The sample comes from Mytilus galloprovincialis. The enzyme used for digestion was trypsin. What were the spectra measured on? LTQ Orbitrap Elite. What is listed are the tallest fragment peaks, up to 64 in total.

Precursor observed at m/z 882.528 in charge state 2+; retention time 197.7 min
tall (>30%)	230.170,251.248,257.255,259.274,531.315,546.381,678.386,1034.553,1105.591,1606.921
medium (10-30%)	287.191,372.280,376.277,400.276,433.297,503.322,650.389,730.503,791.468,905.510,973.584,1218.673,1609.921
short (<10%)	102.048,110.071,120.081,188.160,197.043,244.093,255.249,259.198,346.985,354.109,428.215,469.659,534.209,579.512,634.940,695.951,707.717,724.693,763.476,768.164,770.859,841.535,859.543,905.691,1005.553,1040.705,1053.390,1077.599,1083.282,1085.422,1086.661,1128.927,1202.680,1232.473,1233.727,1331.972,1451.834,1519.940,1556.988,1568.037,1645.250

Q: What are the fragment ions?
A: 376.277 (y1), 433.297 (y2), 546.381 (y3), 730.503 (y5), 859.543 (y6), 973.584 (y7), 1086.661 (y8), 287.191 (b1), 400.276 (b2), 531.315 (b3), 678.386 (b4), 791.468 (b5), 905.510 (b6), 1034.553 (b7), 1105.591 (b8), 1218.673 (b9), 841.535 (y6-H2O), 259.198 (a1), 372.280 (a2), 503.322 (a3), 650.389 (a4), 763.476 (a5), 1077.599 (a8), 244.093 (internal-NE), 428.215 (internal-LNEA), 120.081 (imm(F)), 230.170 (tag ion)

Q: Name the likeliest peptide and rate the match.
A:
* [TMT6plex]-GIMFLNEAILGK[TMT6plex] (prob. 99%)

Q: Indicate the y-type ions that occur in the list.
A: y1, y2, y3, y5, y6, y7 and y8.

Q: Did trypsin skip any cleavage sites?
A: None present.